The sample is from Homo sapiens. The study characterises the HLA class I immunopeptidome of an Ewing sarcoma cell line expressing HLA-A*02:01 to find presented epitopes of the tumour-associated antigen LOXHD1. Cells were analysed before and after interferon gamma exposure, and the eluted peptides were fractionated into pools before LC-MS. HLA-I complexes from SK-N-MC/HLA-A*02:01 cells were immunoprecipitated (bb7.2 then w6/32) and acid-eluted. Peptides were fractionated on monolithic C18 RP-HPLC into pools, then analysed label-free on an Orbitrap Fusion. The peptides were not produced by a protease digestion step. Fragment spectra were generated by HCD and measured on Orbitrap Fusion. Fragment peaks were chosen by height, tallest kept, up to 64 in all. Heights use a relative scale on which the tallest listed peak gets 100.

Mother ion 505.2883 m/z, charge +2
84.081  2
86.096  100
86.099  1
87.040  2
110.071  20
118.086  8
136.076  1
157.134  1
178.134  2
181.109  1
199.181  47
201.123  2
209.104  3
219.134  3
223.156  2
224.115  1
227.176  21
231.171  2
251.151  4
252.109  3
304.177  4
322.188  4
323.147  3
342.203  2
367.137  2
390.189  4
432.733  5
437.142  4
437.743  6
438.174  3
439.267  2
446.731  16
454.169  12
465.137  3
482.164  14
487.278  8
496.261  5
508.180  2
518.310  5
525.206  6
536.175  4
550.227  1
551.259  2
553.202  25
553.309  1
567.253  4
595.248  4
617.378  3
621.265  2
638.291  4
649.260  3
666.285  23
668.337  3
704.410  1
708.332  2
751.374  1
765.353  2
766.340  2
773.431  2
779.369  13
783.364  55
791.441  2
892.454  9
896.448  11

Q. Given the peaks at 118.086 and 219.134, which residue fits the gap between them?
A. Observed 101.048, residue mass 101.048, matched to threonine (T).

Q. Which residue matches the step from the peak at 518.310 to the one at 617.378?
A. The difference is 99.068, which corresponds to valine (V), residue mass 99.068.

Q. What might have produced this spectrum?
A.
1) HLAPVVSSTV, probability 99%

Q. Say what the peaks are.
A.
86.10: imm L/I
110.07: imm H
118.09: y1
201.12: y2-H2O
219.13: y2
223.16: a2
251.15: b2
304.18: b3-H2O
322.19: b3
437.74: b9-H2O++
518.31: b5
617.38: b6
704.41: b7
773.43: b8-H2O
791.44: b8
Apparently also in the isolation window: IIDDNHAIV, 2+, precursor 505.27. Ions: b2 227.18, y2 231.17, b3 342.20, y4 439.27, y5 553.31, y6 668.34, b6 708.33, b7 779.37, y7 783.36, b8 892.45, y8 896.45